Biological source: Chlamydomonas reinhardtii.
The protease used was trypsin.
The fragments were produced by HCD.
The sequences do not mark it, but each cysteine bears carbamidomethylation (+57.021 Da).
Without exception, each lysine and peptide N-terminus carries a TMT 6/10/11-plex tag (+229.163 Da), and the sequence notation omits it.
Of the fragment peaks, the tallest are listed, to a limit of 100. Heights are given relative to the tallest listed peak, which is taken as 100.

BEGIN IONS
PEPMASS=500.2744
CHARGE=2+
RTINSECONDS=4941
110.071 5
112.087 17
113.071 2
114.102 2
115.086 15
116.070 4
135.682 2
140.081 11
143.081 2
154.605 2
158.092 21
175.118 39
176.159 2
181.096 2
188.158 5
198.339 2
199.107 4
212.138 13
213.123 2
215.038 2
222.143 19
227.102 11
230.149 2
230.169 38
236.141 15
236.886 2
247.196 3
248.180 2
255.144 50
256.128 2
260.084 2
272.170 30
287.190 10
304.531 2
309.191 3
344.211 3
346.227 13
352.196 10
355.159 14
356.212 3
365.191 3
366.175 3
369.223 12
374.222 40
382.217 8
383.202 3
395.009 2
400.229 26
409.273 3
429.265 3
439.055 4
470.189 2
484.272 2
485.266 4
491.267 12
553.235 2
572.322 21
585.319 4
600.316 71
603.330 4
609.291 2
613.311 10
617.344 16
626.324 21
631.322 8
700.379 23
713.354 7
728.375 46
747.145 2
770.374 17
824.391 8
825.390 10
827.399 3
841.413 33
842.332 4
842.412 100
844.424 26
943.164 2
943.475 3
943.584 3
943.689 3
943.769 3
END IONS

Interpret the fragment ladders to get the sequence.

The 2+ precursor at m/z 500.2744 corresponds to a neutral mass of 998.534 Da.

y series, C-terminal end first, starting from the mass of water plus a proton (19.018):
y1 175.118: +156.100 = R
y2 272.170: +97.052 = P
y3 400.229: +128.059 = Q
y5 626.324: +226.095 = a gap that fits E + P (order open)
y6 713.354: +87.030 = S
Whole peptide (MH+) minus the last y ion: 286.19 = G with the terminal +229.16

b-ion ladder, read starting at the N-terminus, from a single proton (1.007):
b1 287.190: +286.183 = G with the terminal +229.16
b2 374.222: +87.032 = S
b4 600.316: +226.094 = a gap that fits E + P (order open)
b5 728.375: +128.059 = Q
End of the b ladder to MH+ - H2O: 253.16 = a gap that fits P + R (order open)

What the steps support is GS[226.094 Da]QPR; they leave the rest open.

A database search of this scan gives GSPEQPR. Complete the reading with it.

PE accounts for the 226.094 gap (calc. 226.095).
Peptide mass: 998.535 Da (calculated).

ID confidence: 95%
Labelled peaks:
* 112.087 = immonium R-NH3
* 158.092 = y1-NH3
* 175.118 = y1
* 199.107 = internal PE-CO
* 227.102 = internal PE
* 230.169 = tag ion
* 255.144 = y2-NH3
* 272.170 = y2
* 287.190 = b1
* 346.227 = a2
* 355.159 = internal PEQ
* 356.212 = b2-H2O
* 374.222 = b2
* 382.217 = y3-H2O
* 383.202 = y3-NH3
* 400.229 = y3
* 491.267 = precursor-H2O(2+)
* 572.322 = a4
* 600.316 = b4
* 609.291 = y5-NH3
* 626.324 = y5
* 700.379 = a5
* 713.354 = y6
* 728.375 = b5